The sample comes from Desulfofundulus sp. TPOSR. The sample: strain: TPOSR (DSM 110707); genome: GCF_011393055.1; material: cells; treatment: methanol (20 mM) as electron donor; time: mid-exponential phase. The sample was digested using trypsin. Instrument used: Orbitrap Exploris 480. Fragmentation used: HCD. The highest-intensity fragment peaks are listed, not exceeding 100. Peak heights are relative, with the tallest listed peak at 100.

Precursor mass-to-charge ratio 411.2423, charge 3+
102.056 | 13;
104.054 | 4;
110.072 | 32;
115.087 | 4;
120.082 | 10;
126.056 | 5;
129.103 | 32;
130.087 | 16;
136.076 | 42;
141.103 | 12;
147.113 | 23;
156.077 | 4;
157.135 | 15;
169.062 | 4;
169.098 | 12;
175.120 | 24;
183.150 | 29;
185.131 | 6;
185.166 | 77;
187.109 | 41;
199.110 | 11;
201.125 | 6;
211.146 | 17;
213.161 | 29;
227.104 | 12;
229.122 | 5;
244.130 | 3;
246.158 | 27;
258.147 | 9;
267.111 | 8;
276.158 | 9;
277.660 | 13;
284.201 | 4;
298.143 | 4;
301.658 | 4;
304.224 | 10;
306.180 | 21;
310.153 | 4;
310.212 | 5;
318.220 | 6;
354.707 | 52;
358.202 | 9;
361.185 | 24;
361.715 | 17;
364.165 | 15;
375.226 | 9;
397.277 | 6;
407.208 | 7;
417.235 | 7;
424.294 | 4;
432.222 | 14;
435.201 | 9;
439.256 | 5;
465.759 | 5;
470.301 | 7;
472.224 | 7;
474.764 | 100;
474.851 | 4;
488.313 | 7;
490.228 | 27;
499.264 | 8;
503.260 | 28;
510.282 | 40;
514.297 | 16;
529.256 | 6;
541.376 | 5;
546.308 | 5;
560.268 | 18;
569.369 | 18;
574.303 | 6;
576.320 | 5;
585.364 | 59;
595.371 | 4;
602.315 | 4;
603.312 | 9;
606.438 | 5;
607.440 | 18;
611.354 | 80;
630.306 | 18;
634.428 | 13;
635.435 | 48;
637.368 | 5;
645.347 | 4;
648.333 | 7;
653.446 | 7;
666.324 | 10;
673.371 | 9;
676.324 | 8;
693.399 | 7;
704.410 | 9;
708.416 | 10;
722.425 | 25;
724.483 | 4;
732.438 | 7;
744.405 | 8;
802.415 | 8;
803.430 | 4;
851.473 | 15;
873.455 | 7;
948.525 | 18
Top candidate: VLAPEHPLVEK, firm, 99%
Theoretical neutral mass: 1230.6972 Da | Share of listed intensity explained: 41% | Backbone bonds with an ion: 9 of 10 | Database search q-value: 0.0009 | Protein match: Leucine--tRNA ligase (leuS, A0A1M6FH36) | Observed mass: 1230.705 Da | Specificity: one end was not made by the enzyme
Fragment matches:
- y1, 147.113
- y2, 276.158
- y3, 375.226
- y4, 488.313
- y5, 585.364
- y6, 722.425
- y6²⁺, 361.715
- y7, 851.473
- y8, 948.525
- y8²⁺, 474.764
- y9²⁺, 510.282
- b2, 213.161
- b3, 284.201
- b7, 744.405
- y1-H2O, 129.103
- y1-NH3, 130.087
- y2-H2O, 258.147
- y3-NH3, 358.202
- y4-H2O, 470.301
- y6-H2O, 704.410
- y7-H2O²⁺, 417.235
- y8-H2O²⁺, 465.759
- a2, 185.166
- int APE, 298.143
- int PLV, 310.212
- int PEH, 364.165
- int APEH, 435.201
- int PLVE, 439.256
- int PEHPL, 574.303
- int PEHPLV, 673.371
- imm. E, 102.056
- imm. H, 110.072